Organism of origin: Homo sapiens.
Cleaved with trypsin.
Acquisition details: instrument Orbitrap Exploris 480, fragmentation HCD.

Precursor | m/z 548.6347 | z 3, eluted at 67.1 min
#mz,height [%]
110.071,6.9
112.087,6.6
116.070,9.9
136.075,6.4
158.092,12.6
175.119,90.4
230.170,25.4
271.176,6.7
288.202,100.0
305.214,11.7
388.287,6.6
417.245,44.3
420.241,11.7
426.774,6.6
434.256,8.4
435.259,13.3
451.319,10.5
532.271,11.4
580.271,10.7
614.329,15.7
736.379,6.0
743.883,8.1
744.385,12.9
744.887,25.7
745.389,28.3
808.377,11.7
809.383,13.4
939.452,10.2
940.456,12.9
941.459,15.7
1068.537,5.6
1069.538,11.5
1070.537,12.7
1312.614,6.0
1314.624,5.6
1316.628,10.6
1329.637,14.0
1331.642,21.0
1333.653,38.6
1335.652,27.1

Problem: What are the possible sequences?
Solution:
1. (tmtpro)-DK(tmtpro)MEDIER (95%)

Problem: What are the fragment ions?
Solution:
immonium R-NH3	112.09
y1-NH3	158.09
y1	175.12
whole tag	305.21
y3	417.25
b1	420.24
b2++	426.77
y4	532.27
b5++	614.33

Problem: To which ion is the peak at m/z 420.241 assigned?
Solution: The ion b1 accounts for m/z 420.241: the first residue (D), charge 1+.

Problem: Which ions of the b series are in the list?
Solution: b1, b2 and b5.

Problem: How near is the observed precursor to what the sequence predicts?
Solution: The calculated m/z comes out at 548.6355, for an error of -1.4 ppm.

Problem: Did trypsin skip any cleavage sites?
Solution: 1, C-terminal to K2.